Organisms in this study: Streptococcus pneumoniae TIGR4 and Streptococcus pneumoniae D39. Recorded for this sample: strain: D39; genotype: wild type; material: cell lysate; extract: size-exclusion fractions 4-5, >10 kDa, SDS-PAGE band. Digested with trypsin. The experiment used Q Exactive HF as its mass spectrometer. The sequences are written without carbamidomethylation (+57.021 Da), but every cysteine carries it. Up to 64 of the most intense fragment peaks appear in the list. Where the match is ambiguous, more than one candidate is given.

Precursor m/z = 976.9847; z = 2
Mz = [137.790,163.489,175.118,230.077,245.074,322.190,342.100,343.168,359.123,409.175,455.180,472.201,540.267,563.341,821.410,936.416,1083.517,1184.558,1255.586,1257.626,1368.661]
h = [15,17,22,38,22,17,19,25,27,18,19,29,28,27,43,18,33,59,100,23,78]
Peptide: LNDELLATFDEEQIFR, probability 99%
Mods: none | Chemical formula: C87H133N21O30 | Cleavages seen: 10 of 15 | Protein: Glucose-6-phosphate 1-dehydrogenase (zwf, O54537) | Order taken from the database: L1-D3, F9-D10, Q13-I14
Explained peaks: 175.118 (y(1)) | 322.190 (y(2)) | 563.341 (y(4)) | 821.410 (y(6)) | 1083.517 (y(8)) | 1184.558 (y(9)) | 1255.586 (y(10)) | 1368.661 (y(11)) | 343.168 (b(3)) | 472.201 (b(4)) | 455.180 (b(4)-17) | 230.077 (int ND) | 245.074 (int DE)